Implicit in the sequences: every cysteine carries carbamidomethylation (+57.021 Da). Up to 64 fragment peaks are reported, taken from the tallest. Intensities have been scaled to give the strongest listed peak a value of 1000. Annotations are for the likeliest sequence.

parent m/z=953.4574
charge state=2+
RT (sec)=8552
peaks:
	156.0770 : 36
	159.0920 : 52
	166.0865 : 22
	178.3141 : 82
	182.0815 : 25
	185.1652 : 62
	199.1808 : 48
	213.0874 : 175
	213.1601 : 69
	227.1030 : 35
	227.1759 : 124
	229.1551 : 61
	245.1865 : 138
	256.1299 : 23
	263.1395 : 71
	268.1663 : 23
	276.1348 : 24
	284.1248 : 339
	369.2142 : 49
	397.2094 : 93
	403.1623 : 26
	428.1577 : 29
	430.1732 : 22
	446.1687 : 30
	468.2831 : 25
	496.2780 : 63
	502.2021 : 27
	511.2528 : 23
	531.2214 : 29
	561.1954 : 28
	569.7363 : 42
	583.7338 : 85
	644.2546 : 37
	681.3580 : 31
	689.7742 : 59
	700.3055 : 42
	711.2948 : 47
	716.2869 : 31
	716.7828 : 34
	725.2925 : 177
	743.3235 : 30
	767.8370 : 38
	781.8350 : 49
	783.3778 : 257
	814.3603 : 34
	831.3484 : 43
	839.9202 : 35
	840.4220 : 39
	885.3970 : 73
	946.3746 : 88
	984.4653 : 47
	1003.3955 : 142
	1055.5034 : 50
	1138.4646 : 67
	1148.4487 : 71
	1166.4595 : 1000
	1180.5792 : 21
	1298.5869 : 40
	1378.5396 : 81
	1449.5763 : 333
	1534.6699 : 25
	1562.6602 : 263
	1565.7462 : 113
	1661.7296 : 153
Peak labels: 185.1652: int(LV-CO), 213.0874: int(PD), 213.1601: int(LV), 227.1759: y2-H2O, 245.1865: y2, 284.1248: int(PDA), 397.2094: int(PDAL), 496.2780: int(PDALV), 502.2021: b9²⁺, 583.7338: b10²⁺, 689.7742: b12²⁺, 700.3055: b6, 716.2869: b13-H2O²⁺, 716.7828: b13-NH3²⁺, 725.2925: b13²⁺, 781.8350: b14²⁺, 831.3484: b7, 946.3746: b8, 1003.3955: b9, 1138.4646: a10, 1148.4487: b10-H2O, 1166.4595: b10, 1378.5396: b12, 1449.5763: b13, 1534.6699: a14, 1562.6602: b14, 1661.7296: b15
Match: HIGDYNMDGYPDALVIL
Estimated confidence: 99%
Chemical formula: C86H128N20O27S | Calculated mass: 1904.8978 Da | Cleavages seen: 9 of 16 | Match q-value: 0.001 | Protein: T-cell immunomodulatory protein (ITFG1, Q8TB96) | Observed mass: 1904.900 Da | Stretches of unproven order: H1-N6, P11-D12

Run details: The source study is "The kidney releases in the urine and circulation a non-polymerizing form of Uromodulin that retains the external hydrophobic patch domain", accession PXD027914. Organism: Homo sapiens. Experimental condition: method: Orbitrap Fusion Lumos, chymotrypsin digest, EThcD. The protein sample was treated with chymotrypsin for digestion. Fragment ions were generated by HCD.